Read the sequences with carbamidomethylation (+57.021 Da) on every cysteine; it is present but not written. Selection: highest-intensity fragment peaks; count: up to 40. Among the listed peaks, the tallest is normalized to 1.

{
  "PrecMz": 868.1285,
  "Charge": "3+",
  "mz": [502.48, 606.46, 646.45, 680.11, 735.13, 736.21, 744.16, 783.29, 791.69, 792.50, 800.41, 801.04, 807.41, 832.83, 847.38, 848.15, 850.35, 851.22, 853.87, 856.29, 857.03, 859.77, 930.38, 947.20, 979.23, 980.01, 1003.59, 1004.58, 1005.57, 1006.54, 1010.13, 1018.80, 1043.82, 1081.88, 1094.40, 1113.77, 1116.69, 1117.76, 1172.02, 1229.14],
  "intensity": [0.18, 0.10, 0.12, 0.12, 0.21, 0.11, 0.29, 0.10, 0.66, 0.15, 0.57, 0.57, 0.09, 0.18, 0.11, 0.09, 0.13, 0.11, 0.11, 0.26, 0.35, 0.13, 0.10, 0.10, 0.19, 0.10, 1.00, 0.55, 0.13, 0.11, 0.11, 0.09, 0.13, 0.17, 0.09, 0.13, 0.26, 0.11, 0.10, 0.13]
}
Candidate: RLIINDCLDSGTQLPFIEWAIK (prob. 90%)
Monoisotopic mass: 2601.3625 Da
Mass error: +0.5 ppm
Explained intensity: 57%
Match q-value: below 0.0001
Stretches of unproven order: R1-C7, L8-D9, S10-T12, P15-I17, W19-A20, I21-K22
Matched peaks:
1003.59,y8
791.69,b14-H2O++
800.41,b14++
1004.58,y8 iso1
744.16,b13++
1116.69,y9
735.13,b13-H2O++
979.23,b17++
502.48,y8++
859.77,y15++
1113.77,b9
1043.82,b18++
680.11,b12++
646.45,y5
1117.76,y9 iso1
1172.02,b20++

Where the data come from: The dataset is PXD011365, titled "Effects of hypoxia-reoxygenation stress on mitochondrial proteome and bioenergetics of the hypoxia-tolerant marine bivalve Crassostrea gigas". The sample is from Magallana gigas. Sample details: material: gill mitochondria; extract: phosphoprotein-enriched mitochondrial proteins. Proteolytic enzyme: trypsin. Fragment tolerance: 0.5 m/z.